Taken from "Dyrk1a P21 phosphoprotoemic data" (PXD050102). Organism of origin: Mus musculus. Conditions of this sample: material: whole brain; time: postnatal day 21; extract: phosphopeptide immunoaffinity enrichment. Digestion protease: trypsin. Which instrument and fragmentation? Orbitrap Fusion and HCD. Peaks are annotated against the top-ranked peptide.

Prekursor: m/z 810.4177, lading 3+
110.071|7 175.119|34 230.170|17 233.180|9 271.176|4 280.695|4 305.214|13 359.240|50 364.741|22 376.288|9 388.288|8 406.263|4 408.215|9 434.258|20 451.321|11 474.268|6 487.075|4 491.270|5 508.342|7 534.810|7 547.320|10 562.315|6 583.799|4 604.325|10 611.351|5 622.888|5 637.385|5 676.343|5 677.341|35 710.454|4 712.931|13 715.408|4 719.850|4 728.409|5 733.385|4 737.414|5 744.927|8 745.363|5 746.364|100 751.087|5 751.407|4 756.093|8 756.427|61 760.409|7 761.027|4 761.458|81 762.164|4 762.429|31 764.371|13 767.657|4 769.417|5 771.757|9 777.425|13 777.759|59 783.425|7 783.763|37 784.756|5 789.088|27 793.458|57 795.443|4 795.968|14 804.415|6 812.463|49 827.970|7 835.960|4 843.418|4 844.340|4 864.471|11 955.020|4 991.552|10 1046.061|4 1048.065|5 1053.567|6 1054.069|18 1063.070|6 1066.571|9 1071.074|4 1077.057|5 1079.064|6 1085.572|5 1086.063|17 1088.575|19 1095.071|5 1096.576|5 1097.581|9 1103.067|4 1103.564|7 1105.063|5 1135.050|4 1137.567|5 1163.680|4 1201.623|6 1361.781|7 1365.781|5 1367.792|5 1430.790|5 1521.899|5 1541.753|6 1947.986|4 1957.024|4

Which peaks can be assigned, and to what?
175.119 is y1 +R; 359.240 is y3 +AI; 474.268 is y4 +D; 715.408 is y7 +GAL; 812.463 is y8 +P; 622.888 is y9^2 +K(+304.21); 744.927 is y11^2 +PM(+15.99); 793.458 is y12^2 +P; 434.258 is b1 +(+304.21)-E; 562.315 is b2 +Q; 677.341 is b3 +D; 844.340 is b4 +S(+79.97); 271.176 is y2-NH3; 795.443 is y8-NH3; 712.931 is y11-CH4SO^2; 1521.899 is y12-CH4SO; 761.458 is y12-CH4SO^2; 827.970 is y13-H3PO4^2; 746.364 is b4-H3PO4; 843.418 is b5-H3PO4; 760.409 is b8-H3PO4^2; 406.263 is a1; 777.759 is parent-H3PO4^3; 789.088 is parent-CH4SO^3; 804.415 is parent-H2O^3; 305.214 is whole tag

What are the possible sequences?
{"(+304.21)-EQDS(+79.97)PPM(+15.99)K(+304.21)PGALDAIR": "almost certain, 99%"}

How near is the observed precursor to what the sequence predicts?
We calculate m/z 810.4179, so the error is -0.2 ppm.

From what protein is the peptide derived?
Reticulon-1 (Rtn1, Q8K0T0), residues 484 to 499.